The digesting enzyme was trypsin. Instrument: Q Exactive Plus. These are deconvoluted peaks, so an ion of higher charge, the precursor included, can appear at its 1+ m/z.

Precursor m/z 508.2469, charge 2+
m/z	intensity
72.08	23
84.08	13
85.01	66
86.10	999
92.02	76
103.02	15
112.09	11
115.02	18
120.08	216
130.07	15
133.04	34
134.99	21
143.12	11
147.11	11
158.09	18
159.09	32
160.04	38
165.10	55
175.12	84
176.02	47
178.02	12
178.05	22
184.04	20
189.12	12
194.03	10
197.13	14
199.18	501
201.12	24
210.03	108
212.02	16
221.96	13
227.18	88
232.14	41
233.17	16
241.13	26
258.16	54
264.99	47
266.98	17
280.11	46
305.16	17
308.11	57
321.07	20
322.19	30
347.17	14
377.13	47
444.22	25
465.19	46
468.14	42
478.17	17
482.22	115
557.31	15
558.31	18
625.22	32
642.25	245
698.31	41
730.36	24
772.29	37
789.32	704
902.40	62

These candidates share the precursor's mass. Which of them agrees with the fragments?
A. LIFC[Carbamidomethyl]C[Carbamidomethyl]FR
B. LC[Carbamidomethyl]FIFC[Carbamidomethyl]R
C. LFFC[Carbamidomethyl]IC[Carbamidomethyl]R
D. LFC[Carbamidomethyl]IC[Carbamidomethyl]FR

LIFC[Carbamidomethyl]C[Carbamidomethyl]FR, candidate A. b and y ions matched to peaks: 7 for A, 3 for B, 2 for C and 4 for D.

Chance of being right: 99%
Ion assignments: 175.12 y1; 322.19 y2; 482.22 y3; 642.25 y4; 789.32 y5; 902.40 y6; 227.18 b2; 158.09 y1-NH3; 305.16 y2-NH3; 465.19 y3-NH3; 625.22 y4-NH3; 772.29 y5-NH3; 199.18 a2; 280.11 int. FC[Carbamidomethyl]-CO; 308.11 int. FC[Carbamidomethyl]; 321.07 int. C[Carbamidomethyl]C[Carbamidomethyl]; 468.14 int. FC[Carbamidomethyl]C[Carbamidomethyl]; 86.10 immonium L/I; 112.09 immonium R-NH3; 120.08 immonium F; 133.04 immonium C(cam)